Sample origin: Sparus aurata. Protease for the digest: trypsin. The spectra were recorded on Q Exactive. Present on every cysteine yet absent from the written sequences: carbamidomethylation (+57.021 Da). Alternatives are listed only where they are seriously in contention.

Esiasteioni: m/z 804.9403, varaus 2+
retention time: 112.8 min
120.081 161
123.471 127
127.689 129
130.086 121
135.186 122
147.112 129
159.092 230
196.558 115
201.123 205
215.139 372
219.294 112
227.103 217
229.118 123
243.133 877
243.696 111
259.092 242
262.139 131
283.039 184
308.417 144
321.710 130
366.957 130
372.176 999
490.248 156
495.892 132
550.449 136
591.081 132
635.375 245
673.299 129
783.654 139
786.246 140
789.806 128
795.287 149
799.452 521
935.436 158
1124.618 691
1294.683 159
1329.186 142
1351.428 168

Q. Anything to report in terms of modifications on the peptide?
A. None to report.

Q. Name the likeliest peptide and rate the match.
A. IEEIPEVPLVVEDK (confident)

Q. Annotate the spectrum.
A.
y1-NH3: 130.086
y1: 147.112
int(EV-CO): 201.123
a2: 215.139
int(PE): 227.103
int(EV): 229.118
b2: 243.133
int(EE): 259.092
y2: 262.139
b3: 372.176
y4: 490.248
int(PEVPLV): 635.375
y7: 799.452
y10: 1124.618